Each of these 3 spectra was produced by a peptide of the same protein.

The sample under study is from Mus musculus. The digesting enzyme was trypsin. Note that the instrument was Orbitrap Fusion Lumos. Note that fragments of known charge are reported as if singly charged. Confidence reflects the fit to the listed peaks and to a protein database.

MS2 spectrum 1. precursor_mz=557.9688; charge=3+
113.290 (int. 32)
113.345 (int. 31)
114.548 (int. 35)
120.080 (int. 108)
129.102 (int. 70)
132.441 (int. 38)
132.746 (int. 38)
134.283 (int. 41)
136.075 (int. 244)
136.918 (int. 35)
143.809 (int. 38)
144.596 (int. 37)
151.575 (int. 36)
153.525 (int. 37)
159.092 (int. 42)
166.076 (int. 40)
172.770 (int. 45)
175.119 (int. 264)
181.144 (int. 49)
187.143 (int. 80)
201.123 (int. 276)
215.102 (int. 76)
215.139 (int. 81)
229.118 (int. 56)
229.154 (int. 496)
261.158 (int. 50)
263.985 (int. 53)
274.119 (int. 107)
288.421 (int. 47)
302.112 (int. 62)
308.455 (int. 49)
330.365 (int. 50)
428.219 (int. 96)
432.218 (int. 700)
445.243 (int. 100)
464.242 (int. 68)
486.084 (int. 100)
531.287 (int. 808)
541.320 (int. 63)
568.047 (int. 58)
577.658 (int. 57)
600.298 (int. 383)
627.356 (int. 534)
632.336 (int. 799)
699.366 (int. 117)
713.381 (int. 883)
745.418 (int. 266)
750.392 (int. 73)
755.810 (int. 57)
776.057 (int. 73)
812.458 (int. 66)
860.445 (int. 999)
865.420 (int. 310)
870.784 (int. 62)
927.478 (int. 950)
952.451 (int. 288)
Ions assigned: 261.158 y2 +NK; 432.218 y4 +GN; 531.287 y5 +V; 632.336 y6 +T; 745.418 y7 +L; 860.445 y8 +D; 229.118 b2 +DL; 600.298 b5 +KDQ; 713.381 b6 +I; 812.458 b7 +V; 927.478 b8 +D; 464.242 b8^2+; 129.102 y1-H2O; 201.123 a2; 187.143 LT-CO internal; 215.102 VD internal; 215.139 LT internal
Potential peptides: {"DLKDQIVDLTVGNNK": "99%"}

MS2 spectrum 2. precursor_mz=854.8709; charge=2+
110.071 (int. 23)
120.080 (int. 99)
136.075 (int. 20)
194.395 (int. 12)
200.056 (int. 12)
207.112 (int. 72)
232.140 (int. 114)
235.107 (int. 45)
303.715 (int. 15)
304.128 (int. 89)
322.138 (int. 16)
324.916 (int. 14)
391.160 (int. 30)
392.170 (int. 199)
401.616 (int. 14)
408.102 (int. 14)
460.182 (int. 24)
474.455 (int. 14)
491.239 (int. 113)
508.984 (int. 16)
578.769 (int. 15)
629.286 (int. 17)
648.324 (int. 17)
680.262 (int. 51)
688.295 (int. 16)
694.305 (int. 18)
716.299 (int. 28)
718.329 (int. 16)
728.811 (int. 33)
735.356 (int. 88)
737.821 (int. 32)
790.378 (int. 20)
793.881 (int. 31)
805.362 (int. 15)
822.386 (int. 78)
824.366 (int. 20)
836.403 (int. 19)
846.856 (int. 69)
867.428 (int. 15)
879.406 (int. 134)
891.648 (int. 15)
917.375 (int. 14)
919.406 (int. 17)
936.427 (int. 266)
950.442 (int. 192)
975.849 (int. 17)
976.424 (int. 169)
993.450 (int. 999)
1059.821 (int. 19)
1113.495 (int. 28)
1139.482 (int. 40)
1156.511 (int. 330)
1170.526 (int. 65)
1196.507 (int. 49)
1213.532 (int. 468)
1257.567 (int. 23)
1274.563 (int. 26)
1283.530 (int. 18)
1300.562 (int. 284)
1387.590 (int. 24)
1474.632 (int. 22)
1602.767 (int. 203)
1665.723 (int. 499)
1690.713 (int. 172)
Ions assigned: 232.140 y2 +GR; 392.170 y3 +C[+57.0215]; 491.239 y4 +V; 648.324 y5 +R[+0.9840]; 735.356 y6 +S; 822.386 y7 +S; 879.406 y8 +G; 936.427 y9 +G; 993.450 y10 +G; 1156.511 y11 +Y; 1213.532 y12 +G; 1300.562 y13 +S; 1387.590 y14 +S; 694.305 y14^2+; 1474.632 y15 +S; 737.821 y15^2+; 235.107 b2 +FS; 322.138 b3 +S; 718.329 y6-NH3; 805.362 y7-NH3; 919.406 y9-NH3; 976.424 y10-NH3; 1139.482 y11-NH3; 1196.507 y12-NH3; 1283.530 y13-NH3; 728.811 y15-H2O^2+; 304.128 b3-H2O; 391.160 b4-H2O; 207.112 a2; 120.080 imm. F; 136.075 imm. Y
Potential peptides: {"FSSSSGYGGGSSR[+0.9840]VC[+57.0215]GR": "90%"}

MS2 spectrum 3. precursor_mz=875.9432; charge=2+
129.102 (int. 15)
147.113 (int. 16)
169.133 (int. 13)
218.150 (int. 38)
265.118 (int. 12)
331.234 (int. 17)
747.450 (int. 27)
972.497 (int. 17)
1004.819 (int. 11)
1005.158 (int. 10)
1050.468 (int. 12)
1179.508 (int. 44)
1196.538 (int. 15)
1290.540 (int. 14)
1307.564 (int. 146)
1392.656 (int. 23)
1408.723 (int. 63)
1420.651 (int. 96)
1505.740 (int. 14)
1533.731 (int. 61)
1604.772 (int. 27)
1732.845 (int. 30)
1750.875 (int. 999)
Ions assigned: 147.113 y1 +K; 218.150 y2 +A; 331.234 y3 +I; 1408.723 y11; 1050.468 b8; 1179.508 b9 +E; 1307.564 b10 +Q; 1420.651 b11 +L; 1533.731 b12 +I; 1604.772 b13 +A; 129.102 y1-H2O; 1505.740 y12-H2O; 1290.540 b10-NH3; 1392.656 a11; 1750.875 p
Potential peptides: {"LNDMRQEYEQLIAK": "99%"}

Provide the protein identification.
Keratin, type I cytoskeletal 9 (KRT9, P35527, Homo sapiens).

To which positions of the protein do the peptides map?
FSSSSGYGGGSSRVCGR (47-63), DLKDQIVDLTVGNNK (210-224), LNDMRQEYEQLIAK (323-336).

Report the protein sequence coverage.
Covered: 46 of 623 residues = 7%.